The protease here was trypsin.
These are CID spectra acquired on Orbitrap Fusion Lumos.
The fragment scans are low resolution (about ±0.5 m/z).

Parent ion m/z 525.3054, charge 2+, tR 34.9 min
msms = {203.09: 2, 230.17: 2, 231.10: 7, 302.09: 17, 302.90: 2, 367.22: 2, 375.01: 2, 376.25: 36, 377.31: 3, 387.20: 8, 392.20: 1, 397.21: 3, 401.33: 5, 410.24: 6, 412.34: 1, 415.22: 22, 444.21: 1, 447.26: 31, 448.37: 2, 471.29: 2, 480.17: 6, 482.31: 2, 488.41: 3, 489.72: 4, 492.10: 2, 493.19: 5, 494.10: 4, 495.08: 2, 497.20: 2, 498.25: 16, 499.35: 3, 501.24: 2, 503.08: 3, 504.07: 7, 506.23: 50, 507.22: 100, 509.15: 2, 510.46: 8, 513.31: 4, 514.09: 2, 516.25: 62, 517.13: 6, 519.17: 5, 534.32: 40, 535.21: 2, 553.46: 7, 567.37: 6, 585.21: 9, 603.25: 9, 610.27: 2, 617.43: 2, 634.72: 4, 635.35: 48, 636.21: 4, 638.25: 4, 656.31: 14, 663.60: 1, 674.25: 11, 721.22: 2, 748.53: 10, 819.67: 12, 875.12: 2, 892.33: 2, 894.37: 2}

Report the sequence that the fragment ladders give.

The 2+ precursor ion, m/z 525.3054, has neutral mass 1048.596 Da.

y series | from C-terminus | start H2O + H+ (19.018):
y1 376.25: +357.23 = K(+229.16)
y2 447.26: +71.01 = A
y3 534.32: +87.06 = S
y4 635.35: +101.03 = T
y5 748.53: +113.18 = L/I
y6 819.67: +71.14 = A
Subtracting the last y ion from MH+: 229.93 = a gap consistent with D + D, or E + T, or M + V

Starting from a proton (1.007), the b series reads from the N-terminus:
b2 231.10: +230.09 = a gap consistent with D + D, or E + T, or M + V
b3 302.09: +70.99 = A
b4 415.22: +113.13 = L/I
b6 603.25: +188.03 = a gap consistent with G + M, or S + T
b7 674.25: +71.00 = A
Step from the final b ion to the whole peptide (MH+ - H2O): 357.34 = K(+229.16)

Sequence with mass gaps: <gap 230.09>ALTSAK[+229.1629]. I and L are not distinguished.

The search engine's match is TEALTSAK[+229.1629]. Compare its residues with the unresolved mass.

230.09 Da is TE, whose residues add up to 230.090.
The peptide's calculated mass is 1048.597 Da.

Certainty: near certain
Annotated peaks:
m/z 376.25: y(1) +K[+229.1629]
m/z 447.26: y(2) +A
m/z 534.32: y(3) +S
m/z 635.35: y(4) +T
m/z 748.53: y(5) +L
m/z 819.67: y(6) +A
m/z 410.24: y(6)++
m/z 231.10: b(2) +TE
m/z 302.09: b(3) +A
m/z 415.22: b(4) +L
m/z 603.25: b(6) +TS
m/z 674.25: b(7) +A
m/z 397.21: b(4)-H2O
m/z 498.25: b(5)-H2O
m/z 585.21: b(6)-H2O
m/z 656.31: b(7)-H2O
m/z 387.20: a(4)
m/z 377.31: y(1) isotope
m/z 448.37: y(2) isotope
m/z 499.35: b(5)-H2O isotope
m/z 535.21: y(3) isotope
m/z 636.21: y(4) isotope